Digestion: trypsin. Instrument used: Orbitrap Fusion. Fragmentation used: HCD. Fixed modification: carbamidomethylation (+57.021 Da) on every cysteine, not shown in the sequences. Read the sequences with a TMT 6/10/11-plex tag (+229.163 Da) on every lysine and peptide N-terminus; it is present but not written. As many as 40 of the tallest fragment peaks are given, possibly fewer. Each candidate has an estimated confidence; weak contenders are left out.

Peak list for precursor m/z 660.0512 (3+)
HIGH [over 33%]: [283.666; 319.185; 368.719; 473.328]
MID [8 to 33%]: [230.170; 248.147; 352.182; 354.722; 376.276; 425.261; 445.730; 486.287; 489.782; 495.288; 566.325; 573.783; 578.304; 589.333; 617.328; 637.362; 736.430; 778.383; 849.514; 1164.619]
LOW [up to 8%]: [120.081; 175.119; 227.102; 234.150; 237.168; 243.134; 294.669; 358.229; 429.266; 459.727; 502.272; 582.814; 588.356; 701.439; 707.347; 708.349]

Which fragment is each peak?
y1 (376.276), y2 (473.328), y2(2+) (237.168), y3 (588.356), y4 (701.439), b1 (358.229), b2 (495.288), b2(2+) (248.147), b3 (566.325), b3(2+) (283.666), b4 (637.362), b4(2+) (319.185), b5 (736.430), b5(2+) (368.719), b6 (849.514), b6(2+) (425.261), b7(2+) (489.782), b9 (1164.619), b9(2+) (582.814), LE internal (243.134), whole tag (230.170)

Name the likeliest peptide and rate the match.
QHAAVLEEGILDPK
Est. probability: 99%
Other possibilities: none in contention
Likely co-fragmented peptide: AQGMPEGGGALAEGFQAR (3+, m/z 659.33): y1 (175.119), b2 (429.266), b3 (486.287), y5 (578.304), b4 (617.328), y6 (707.347), y7 (778.383)